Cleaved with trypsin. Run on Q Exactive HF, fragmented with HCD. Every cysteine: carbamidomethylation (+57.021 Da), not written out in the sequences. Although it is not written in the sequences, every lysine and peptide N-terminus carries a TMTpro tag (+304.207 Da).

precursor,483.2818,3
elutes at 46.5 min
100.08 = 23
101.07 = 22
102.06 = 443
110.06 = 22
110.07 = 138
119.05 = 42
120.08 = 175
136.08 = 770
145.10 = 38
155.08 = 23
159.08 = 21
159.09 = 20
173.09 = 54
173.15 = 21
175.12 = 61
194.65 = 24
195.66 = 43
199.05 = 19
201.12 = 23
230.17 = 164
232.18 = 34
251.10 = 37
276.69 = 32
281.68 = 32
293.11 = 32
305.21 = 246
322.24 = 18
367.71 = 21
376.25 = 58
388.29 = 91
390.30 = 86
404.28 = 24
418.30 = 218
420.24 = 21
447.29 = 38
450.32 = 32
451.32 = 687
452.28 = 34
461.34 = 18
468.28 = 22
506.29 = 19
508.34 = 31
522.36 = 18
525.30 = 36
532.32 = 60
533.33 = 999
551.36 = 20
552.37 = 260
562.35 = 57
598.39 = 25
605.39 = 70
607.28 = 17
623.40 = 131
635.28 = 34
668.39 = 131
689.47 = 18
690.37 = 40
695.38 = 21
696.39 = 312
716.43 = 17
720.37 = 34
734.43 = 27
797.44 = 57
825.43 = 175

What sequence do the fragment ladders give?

With m/z 483.2818 and charge 3+, the precursor has a neutral mass of 1446.824 Da.

The y ladder begins at 19.018 (water plus a proton) and is read from the C-terminus:
y1 451.32: +432.30 = K(+304.21)
y2 552.37: +101.05 = T
y3 623.40: +71.03 = A
What remains between the final y ion and the whole peptide (MH+)? 824.43 = residues not identified by this step

Starting from a proton (1.007), the b series reads from the N-terminus:
b1 418.30: +417.29 = L/I with the terminal +304.21
b2 533.33: +115.03 = D
b3 696.39: +163.06 = Y
b4 825.43: +129.04 = E
MH+ minus water minus the last b ion: 604.39 = residues not identified by this step

Record: peptide IDYEATK, matched; mass 1446.822 Da, calculated. Telling L from I takes more than these masses.

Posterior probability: 95%
What each peak is: 451.32 [y1 +K], 552.37 [y2 +T], 276.69 [y2++], 623.40 [y3 +A], 418.30 [b1 +I], 533.33 [b2 +D], 696.39 [b3 +Y], 825.43 [b4 +E], 605.39 [y3-H2O], 734.43 [y4-H2O], 390.30 [a1], 668.39 [a3], 797.44 [a4], 145.10 [internal AT-CO], 155.08 [internal AT-H2O], 173.09 [internal AT], 293.11 [internal YE], 102.06 [Imm-E], 136.08 [Imm-Y], 305.21 [intact tag]